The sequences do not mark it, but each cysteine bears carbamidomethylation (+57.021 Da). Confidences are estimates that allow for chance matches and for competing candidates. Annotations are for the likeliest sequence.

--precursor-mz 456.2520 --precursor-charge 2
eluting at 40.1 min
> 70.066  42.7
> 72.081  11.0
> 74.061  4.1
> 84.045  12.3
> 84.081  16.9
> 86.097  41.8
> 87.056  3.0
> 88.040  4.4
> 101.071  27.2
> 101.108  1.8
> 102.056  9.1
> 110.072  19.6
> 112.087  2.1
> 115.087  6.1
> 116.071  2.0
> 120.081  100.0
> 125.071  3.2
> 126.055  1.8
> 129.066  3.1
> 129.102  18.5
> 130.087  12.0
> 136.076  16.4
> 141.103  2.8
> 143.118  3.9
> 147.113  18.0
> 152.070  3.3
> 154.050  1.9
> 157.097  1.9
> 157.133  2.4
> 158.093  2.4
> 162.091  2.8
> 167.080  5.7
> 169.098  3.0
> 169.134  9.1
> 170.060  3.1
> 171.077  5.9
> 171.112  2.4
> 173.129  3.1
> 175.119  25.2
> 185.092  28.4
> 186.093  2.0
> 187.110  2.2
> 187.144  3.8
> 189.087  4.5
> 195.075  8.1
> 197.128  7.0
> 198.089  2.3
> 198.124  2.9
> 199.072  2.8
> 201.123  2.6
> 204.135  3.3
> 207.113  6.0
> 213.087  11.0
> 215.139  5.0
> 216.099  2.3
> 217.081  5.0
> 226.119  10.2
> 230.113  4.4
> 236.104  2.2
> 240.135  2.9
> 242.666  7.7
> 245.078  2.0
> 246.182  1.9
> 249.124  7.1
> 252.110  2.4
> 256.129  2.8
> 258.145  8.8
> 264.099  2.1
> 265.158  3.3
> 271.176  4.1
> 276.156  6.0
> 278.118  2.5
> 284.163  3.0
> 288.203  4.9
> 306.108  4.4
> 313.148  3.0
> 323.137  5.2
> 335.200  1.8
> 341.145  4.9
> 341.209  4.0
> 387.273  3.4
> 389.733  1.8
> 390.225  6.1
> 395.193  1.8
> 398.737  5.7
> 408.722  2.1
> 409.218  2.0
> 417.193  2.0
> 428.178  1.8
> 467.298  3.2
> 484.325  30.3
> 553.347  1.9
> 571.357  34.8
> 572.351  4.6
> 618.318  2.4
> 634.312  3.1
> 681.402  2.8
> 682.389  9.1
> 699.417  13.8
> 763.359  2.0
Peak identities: 70.07 is imm P, 86.10 is imm L/I, 571.36 is y5, 484.33 is y4, 185.09 is a2, 101.07 is imm Q, 175.12 is y1, 699.42 is y6, 84.05 is imm Q-NH3, 72.08 is imm V, 213.09 is b2, 226.12 is int. PQ, 169.13 is int. PV-CO, 682.39 is y6-NH3, 195.08 is b2-H2O, 242.67 is y4^2, 197.13 is int. PV, 390.23 is y7-NH3^2, 398.74 is y7^2, 323.14 is b3-H2O, 341.15 is b3, 288.20 is y2, 88.04 is a1, 271.18 is y2-NH3, 341.21 is y6-H2O^2, 387.27 is y3, 467.30 is y4-NH3, 313.15 is a3, 284.16 is int. SPV, 198.12 is int. PQ-CO, 681.40 is y6-H2O, 158.09 is y1-NH3, 198.09 is int. QS-H2O, 216.10 is int. QS, 112.09 is imm R-NH3, 186.09 is a2+i, 553.35 is y5-H2O, 389.73 is y7-H2O^2, 428.18 is b4
Top hit: DPQSPVIR - firm
Mods: none
Calculated mass: 910.4872 Da
Error: +2.4 ppm
Bond coverage: 7 of 7
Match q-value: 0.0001
Protein: Eukaryotic translation initiation factor 3 subunit D (eif-3.D, P30642)
Protein's organism: Caenorhabditis elegans
Observed mass: 910.489 Da
Order taken from the database: none

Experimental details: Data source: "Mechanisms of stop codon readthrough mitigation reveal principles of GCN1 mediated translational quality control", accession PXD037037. Species listed for the study: Caenorhabditis elegans and Homo sapiens. The protease used was trypsin. Fragmentation by HCD; spectra measured on Q Exactive HF.